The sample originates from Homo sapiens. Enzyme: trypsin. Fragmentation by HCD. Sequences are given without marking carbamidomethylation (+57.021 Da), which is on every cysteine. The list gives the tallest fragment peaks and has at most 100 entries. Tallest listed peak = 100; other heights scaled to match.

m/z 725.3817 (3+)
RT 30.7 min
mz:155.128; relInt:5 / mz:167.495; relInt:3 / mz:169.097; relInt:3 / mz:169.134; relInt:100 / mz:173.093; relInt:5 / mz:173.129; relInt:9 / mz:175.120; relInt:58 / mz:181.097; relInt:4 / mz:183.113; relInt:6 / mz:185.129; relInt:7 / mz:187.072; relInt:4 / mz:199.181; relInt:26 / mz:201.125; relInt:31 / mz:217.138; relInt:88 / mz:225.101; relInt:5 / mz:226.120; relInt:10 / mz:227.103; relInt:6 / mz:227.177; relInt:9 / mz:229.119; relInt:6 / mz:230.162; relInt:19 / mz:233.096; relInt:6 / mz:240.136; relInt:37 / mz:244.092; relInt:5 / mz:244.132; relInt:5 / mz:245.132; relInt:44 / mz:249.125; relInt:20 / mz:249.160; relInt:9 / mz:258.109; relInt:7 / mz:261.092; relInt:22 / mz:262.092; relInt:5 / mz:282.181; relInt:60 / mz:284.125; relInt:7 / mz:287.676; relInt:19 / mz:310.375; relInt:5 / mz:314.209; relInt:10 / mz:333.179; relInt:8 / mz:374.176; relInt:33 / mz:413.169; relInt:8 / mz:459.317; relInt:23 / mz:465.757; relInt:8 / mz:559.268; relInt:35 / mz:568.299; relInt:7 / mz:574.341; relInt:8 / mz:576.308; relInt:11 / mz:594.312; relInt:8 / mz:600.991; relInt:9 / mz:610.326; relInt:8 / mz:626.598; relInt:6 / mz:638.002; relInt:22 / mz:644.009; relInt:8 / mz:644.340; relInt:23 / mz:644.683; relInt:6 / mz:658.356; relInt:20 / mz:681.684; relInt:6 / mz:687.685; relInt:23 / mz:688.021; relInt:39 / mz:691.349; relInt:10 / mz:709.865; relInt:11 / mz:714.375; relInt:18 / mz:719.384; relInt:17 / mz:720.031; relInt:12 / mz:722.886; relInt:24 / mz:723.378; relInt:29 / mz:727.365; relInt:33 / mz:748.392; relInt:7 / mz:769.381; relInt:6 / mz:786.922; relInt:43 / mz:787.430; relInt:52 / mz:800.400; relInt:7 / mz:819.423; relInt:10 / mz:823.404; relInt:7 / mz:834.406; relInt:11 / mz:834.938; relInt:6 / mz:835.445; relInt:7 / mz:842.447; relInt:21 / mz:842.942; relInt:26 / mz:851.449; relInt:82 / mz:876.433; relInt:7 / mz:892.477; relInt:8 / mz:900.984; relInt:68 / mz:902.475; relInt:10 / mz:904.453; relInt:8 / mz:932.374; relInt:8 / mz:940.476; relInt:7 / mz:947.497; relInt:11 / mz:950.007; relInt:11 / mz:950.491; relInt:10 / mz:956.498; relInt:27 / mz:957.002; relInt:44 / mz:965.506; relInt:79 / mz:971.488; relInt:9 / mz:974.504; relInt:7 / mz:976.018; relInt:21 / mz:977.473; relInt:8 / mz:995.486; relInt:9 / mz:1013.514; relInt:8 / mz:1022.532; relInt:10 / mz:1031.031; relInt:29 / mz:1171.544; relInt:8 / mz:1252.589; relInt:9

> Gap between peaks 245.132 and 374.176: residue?
The two peaks differ by 129.044; this matches glutamate (E), residue mass 129.043.

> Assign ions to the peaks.
175.12 -> y1, 201.13 -> int EV-CO, 217.14 -> a2, 229.12 -> int EV, 230.16 -> y3++, 233.10 -> int ME-CO, 244.09 -> int QD, 244.13 -> int DK, 245.13 -> b2, 258.11 -> int QE, 261.09 -> int ME, 287.68 -> y4++, 374.18 -> b3, 459.32 -> y3, 465.76 -> y7++, 574.34 -> y4, 594.31 -> y9++, 600.99 -> y14+++, 644.01 -> y15+++, 658.36 -> y10++, 687.69 -> y16+++, 688.02 -> y16+++ isotope, 714.38 -> y11-NH3++, 719.38 -> p-H2O+++, 722.89 -> y11++, 786.92 -> y12++, 787.43 -> y12++ isotope, 800.40 -> y6-NH3, 842.45 -> y13-H2O++, 842.94 -> y13-NH3++, 851.45 -> y13++, 892.48 -> y14-NH3++, 900.98 -> y14++, 956.50 -> y15-H2O++, 957.00 -> y15-NH3++, 965.51 -> y15++, 1031.03 -> y16++

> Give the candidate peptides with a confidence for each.
LMEVEKEKQELQDDKRR [99%]